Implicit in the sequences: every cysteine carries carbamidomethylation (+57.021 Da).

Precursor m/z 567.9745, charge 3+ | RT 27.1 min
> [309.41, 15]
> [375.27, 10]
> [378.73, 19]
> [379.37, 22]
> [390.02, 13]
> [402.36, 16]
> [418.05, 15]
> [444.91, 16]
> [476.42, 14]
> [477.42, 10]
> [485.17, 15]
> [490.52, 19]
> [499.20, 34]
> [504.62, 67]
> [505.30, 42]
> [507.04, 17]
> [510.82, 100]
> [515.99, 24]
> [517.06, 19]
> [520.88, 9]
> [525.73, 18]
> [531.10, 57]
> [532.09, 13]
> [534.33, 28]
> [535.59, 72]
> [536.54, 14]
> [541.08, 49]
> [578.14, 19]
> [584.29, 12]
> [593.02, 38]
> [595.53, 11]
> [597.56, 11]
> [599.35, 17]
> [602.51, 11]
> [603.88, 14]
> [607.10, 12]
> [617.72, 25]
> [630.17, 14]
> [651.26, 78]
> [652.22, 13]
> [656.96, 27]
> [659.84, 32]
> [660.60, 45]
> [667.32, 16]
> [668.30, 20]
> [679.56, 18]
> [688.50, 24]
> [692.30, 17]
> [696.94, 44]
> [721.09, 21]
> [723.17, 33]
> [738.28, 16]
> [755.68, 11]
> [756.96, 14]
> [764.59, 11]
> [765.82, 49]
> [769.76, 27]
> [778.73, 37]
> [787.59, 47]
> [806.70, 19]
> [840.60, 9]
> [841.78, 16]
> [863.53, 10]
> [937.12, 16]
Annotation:
mz,ion
505.30,y(4)
696.94,y(12)++
765.82,y(13)++
504.62,b(5)
617.72,b(6)
721.09,b(13)++
778.73,b(14)++
Best candidate: TAHGHLVPDRIDKDK
P(correct): 99%
Runners-up: n/a
PTMs: none | Molecular formula: C73H120N24O23 | Calculated monoisotopic mass: 1700.8958 Da | Intensity explained: 18% | Bonds covered: 7 of 14 | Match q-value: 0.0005 | Protein: Ryanodine receptor 2 (Ryr2, E9Q401) | Organism: Mus musculus | Neutral mass: 1700.902 Da | Residues the ladder does not order: T1-A2, G4-H5, V7-I11, D12-K13

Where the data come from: Material from Mus musculus was analysed. Experimental condition: material: heart ventricle lysate. Peptides were generated by digestion with trypsin. Fragment spectra were generated by CID and measured on LTQ Orbitrap Discovery. Fragment tolerance: 0.5 m/z.